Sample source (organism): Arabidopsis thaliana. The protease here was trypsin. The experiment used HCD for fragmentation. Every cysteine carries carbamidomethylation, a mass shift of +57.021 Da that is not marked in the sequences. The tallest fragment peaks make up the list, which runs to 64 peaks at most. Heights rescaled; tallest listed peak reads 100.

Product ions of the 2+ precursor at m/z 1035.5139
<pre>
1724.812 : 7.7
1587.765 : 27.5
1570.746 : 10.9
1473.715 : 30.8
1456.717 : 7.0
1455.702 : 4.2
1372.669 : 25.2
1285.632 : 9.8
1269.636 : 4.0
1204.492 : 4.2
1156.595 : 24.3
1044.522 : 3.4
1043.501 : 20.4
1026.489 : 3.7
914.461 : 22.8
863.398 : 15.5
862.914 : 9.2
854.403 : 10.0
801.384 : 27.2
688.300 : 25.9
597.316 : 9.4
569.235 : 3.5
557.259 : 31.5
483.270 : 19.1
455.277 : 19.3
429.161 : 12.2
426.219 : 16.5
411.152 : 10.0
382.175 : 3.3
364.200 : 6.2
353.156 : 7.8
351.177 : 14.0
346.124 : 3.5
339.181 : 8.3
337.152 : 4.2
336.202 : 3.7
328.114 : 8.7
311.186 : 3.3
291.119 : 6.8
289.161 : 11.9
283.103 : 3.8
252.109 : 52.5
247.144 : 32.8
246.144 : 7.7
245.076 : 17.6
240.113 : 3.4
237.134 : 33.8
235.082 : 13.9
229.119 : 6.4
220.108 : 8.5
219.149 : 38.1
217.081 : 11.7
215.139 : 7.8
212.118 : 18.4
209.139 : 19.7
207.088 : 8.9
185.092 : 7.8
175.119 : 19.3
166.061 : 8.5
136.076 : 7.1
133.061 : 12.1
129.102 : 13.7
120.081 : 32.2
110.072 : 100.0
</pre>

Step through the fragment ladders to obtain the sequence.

Precursor m/z = 1035.5139, charge = 2+, neutral mass = 2069.013 Da.

y-ion ladder, read starting at the C-terminus, from H2O plus a proton (19.018):
y1 175.119: +156.101 = R
y2 289.161: +114.042 = N
y3 426.219: +137.058 = H
y4 557.259: +131.040 = M
y5 688.300: +131.041 = M
y6 801.384: +113.084 = L/I
y7 914.461: +113.077 = L/I
y8 1043.501: +129.040 = E
y9 1156.595: +113.094 = L/I
y10 1285.632: +129.037 = E
y11 1372.669: +87.037 = S
y12 1473.715: +101.046 = T
y13 1587.765: +114.050 = N
y14 1724.812: +137.047 = H
Step from the final y ion to the whole peptide (MH+): 345.21 = a gap that this step does not resolve

Beginning at a proton (1.007), read the b ions from the N-terminus:
b2 247.144: +246.137 = a gap (could be F + V, in either order)
b4 483.270: +236.126 = a gap (could be H + V, in either order)
b5 597.316: +114.046 = N
b 1269.636: +672.320 = a gap that this step does not resolve

Given the precursor mass, the b ion at 247.144 and the y ion at 1724.812 break bonds that are 99.07 apart: V

Putting the steps together: <gap 246.137>VHNTSELELLMMHNR. This is not a full sequence. Each L may be isoleucine.

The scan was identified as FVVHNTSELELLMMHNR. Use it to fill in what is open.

246.137 Da is FV, whose residues add up to 246.137.
Calculated mass 2069.019 Da; observed 2069.013 Da.

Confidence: 99%
Identified fragments: 110.072 imm. H | 252.109 internal-HN | 219.149 a(2) | 237.134 internal-VH | 247.144 b(2) | 120.081 imm. F | 557.259 y(4) | 1473.715 y(12) | 1587.765 y(13) | 801.384 y(6) | 688.300 y(5) | 1372.669 y(11) | 1156.595 y(9) | 914.461 y(7) | 1043.501 y(8) | 209.139 internal-VH-28 | 175.119 y(1) | 455.277 a(4) | 483.270 b(4) | 426.219 y(3) | 351.177 internal-VHN | 289.161 y(2) | 217.081 internal-SE | 1570.746 y(13)-17 | 854.403 y(14)-17^2 | 1285.632 y(10) | 597.316 b(5) | 862.914 y(14)^2 | 353.156 internal-HNT | 1724.812 y(14) | 1456.717 y(12)-18+i | 1455.702 y(12)-18 | 1269.636 b(11) | 1026.489 y(8)-17 | 336.202 internal-VVH